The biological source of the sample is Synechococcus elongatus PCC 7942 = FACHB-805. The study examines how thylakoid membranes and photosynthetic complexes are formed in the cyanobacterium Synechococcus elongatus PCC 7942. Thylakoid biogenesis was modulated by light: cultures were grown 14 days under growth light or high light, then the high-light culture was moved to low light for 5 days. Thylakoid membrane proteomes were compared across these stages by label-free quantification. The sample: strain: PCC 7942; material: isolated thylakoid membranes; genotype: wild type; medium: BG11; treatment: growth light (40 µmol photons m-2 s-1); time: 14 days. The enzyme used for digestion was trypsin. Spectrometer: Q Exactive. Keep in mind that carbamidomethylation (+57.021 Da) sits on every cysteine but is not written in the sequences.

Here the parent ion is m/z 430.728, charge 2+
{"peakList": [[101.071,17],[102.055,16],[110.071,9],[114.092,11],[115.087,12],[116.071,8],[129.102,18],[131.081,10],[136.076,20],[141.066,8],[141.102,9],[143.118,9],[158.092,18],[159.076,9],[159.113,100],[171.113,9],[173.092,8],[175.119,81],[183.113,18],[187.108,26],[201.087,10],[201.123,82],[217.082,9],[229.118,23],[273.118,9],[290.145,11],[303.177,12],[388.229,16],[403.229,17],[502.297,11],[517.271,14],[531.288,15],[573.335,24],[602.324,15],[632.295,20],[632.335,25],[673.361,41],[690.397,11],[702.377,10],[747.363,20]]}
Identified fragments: y1+ 175.119, y2+ 290.145, y3+ 403.229, y4+ 502.297, y5+ 573.335, y6+ 702.377, b2+ 159.076, y1-NH3+ 158.092, y2-NH3+ 273.118, b2-H2O+ 141.066, a2+ 131.081, Imm-E 102.055
Best candidate: ASEAVLDR, probability 0.99
Chemical formula: C35H61N11O14 | Theoretical neutral mass: 859.4399 Da | Backbone bonds with an ion: 6 of 7 | Observed mass: 859.441 Da | Residues whose order the peaks leave open: A1-S2